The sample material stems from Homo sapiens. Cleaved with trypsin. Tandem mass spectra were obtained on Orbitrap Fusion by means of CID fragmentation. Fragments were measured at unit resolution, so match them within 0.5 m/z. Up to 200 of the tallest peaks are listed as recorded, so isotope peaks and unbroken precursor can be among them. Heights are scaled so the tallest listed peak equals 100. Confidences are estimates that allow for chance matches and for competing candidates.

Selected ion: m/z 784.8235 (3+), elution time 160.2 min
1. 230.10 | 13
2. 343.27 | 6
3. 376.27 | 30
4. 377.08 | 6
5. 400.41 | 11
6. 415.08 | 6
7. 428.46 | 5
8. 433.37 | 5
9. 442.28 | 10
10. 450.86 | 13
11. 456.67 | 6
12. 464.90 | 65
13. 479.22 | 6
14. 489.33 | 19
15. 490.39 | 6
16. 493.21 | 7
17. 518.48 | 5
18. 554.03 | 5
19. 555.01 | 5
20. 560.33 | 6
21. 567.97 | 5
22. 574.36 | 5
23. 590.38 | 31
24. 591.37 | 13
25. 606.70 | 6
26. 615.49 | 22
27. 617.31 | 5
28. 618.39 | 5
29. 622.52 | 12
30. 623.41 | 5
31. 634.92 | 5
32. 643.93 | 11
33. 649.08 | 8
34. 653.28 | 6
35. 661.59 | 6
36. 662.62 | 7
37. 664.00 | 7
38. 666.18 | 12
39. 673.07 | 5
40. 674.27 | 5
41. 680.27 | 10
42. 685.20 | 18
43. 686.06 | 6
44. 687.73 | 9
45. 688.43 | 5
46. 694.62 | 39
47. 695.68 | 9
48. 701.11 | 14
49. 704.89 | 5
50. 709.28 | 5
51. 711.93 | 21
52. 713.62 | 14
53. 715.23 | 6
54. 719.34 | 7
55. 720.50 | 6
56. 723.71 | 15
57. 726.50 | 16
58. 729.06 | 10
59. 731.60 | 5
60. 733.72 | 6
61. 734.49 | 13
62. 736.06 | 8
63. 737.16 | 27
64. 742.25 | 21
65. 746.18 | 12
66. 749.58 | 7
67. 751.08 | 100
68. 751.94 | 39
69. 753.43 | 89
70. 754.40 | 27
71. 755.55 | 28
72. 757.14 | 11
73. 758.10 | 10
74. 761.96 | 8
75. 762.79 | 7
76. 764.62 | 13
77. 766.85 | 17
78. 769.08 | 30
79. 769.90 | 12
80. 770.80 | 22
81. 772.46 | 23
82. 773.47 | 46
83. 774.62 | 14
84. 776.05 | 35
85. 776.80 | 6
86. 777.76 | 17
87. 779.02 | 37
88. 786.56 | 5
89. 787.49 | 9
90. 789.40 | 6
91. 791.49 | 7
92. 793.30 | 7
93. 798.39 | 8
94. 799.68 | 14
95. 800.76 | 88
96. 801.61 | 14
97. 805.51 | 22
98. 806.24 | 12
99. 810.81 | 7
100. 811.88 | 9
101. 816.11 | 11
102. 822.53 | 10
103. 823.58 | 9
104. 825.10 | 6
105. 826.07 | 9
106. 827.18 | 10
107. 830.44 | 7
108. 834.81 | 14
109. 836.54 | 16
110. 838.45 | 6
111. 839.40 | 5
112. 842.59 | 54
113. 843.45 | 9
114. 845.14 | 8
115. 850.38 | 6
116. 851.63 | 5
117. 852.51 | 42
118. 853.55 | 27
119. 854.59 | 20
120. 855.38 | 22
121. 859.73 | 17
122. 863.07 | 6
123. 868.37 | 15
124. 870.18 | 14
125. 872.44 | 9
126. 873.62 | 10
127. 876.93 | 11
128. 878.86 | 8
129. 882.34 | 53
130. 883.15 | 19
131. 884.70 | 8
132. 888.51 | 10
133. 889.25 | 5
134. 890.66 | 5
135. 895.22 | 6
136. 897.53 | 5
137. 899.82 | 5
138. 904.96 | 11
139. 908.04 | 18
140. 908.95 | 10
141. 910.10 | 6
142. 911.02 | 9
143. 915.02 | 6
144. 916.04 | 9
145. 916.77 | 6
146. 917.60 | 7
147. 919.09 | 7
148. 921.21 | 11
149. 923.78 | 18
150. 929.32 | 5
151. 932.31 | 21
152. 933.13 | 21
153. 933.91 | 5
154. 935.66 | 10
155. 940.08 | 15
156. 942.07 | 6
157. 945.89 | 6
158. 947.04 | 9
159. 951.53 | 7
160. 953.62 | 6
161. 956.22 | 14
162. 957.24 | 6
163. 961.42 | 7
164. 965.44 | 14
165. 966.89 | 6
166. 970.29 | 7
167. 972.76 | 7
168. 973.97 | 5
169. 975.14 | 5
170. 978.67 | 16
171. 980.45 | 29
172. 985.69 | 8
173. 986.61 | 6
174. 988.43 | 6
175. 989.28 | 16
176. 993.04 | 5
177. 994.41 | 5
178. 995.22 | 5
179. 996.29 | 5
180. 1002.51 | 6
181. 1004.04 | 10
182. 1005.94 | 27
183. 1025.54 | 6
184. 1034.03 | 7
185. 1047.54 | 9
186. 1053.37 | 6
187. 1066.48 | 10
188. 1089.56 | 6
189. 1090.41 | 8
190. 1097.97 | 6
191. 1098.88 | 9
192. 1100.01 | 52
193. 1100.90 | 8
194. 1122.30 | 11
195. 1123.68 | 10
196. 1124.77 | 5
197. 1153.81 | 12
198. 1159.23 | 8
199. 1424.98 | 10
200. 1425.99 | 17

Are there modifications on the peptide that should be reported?
Yes, specifically a TMT 6/10/11-plex tag on the N-terminus, a TMT 6/10/11-plex tag on K3 and a TMT 6/10/11-plex tag on K15.

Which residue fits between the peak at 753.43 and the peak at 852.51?
The residue matching the gap of 99.08 is valine (V), residue mass 99.07.

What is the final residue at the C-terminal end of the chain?
Lysine, i.e. K.

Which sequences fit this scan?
{"[+229.1629]-LVK[+229.1629]EGPFGTLVYTIK[+229.1629]": "99%"}

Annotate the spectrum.
b1 at 343.27, y1 at 376.27, y1 isotope at 377.08, b3²⁺ at 400.41, b2 at 442.28, b4²⁺ at 464.90, y2 at 489.33, y2 isotope at 490.39, y3 at 590.38, y3 isotope at 591.37, b7²⁺ at 615.49, b8²⁺ at 643.93, b9²⁺ at 694.62, b10²⁺ at 751.08, y4 at 753.43, y4 isotope at 754.40, y12²⁺ at 777.76, p-H2O³⁺ at 779.02, b3 at 799.68, b11²⁺ at 800.76, y5 at 852.51, y5 isotope at 853.55, b12²⁺ at 882.34, y13²⁺ at 956.22, y6 at 965.44, b5 at 985.69, b5 isotope at 986.61, b14²⁺ at 989.28, y8 at 1123.68, y8 isotope at 1124.77